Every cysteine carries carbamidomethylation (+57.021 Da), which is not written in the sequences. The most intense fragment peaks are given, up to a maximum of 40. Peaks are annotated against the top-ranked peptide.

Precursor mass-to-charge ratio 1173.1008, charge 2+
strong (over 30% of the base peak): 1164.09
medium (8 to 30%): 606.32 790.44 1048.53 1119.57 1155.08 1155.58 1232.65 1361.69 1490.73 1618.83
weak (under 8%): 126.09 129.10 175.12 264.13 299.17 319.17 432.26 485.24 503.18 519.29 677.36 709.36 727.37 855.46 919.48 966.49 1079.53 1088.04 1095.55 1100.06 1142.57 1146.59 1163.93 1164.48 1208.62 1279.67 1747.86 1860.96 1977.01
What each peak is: 175.12 (y1); 319.17 (y3); 432.26 (y4); 519.29 (y5); 606.32 (y6); 677.36 (y7); 790.44 (y8); 919.48 (y9); 1048.53 (y10); 1119.57 (y11); 1232.65 (y12); 1361.69 (y13); 1490.73 (y14); 1618.83 (y15); 1747.86 (y16); 1860.96 (y17); 1088.04 (y20++); 299.17 (b2); 485.24 (b4); 727.37 (b6); 855.46 (b7); 1079.53 (y20-NH3++); 709.36 (b6-H2O); 966.49 (b8-H2O); 1208.62 (b10-H2O); 1164.09 (parent-H2O++)
Possible identities:
1. (+42.01)-KQADLEKEELAEELASSLSGR: 99%
Calculated monoisotopic mass: 2344.1758 Da
Mass error: +4.8 ppm
Explained intensity: 80%
From protein: Myosin-11 (MYH11, P35749)
Observed mass: 2344.187 Da
Residues the ladder does not order: A3-D4, S19-G20

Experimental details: Material from Homo sapiens was analysed. The sample: clinical group: histologically normal; time: adult; material: rectum; extract: SDS-PAGE gel protein fractionation; method: gel fractionation, LTQ Orbitrap Elite; fraction: 06. Cleaved with trypsin. Fragmented using HCD.